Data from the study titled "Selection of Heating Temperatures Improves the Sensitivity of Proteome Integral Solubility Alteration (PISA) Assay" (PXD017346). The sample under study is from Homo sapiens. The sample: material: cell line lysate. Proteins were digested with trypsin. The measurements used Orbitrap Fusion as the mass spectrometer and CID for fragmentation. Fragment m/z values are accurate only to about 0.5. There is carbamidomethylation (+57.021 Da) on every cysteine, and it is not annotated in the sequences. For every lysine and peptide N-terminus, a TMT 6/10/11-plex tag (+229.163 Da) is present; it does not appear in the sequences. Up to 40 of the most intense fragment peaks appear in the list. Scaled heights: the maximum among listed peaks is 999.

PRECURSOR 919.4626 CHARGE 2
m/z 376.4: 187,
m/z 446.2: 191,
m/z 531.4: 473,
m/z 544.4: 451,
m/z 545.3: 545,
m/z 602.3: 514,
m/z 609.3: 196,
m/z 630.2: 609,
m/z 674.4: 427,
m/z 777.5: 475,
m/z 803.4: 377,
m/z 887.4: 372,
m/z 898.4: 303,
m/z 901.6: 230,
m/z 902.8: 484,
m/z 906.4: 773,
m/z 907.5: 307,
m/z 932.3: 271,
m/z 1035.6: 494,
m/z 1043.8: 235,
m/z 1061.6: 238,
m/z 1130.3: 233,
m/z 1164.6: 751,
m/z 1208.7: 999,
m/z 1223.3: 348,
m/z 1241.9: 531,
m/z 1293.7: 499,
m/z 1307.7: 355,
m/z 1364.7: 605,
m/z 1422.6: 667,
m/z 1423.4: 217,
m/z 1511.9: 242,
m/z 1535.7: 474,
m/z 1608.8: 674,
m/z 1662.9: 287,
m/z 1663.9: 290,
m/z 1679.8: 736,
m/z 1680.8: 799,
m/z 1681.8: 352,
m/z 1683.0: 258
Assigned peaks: 446.2 is a2; 531.4 is b3; 545.3 is y4; 674.4 is y5; 777.5 is b5; 803.4 is y6; 906.4 is b6; 907.5 is b6 13C; 932.3 is y7; 1035.6 is b7; 1061.6 is y8; 1164.6 is b8; 1208.7 is y9; 1293.7 is b9; 1307.7 is y10; 1364.7 is y11; 1422.6 is b10; 1511.9 is y12; 1535.7 is b11
Top candidate: PFGVFEEEEELQR
Confidence in the match: confident, 99%
Mods: only the fixed ones
Molecular formula: C80[13C]4H125N18[15N]O27
Monoisotopic mass: 1836.9097 Da
Precursor mass error: +0.5 ppm
Intensity explained: 52%
Cleavages seen: 11 of 12
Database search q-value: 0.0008
Measured neutral mass: 1836.911 Da
Order not shown by the fragments: Q12-R13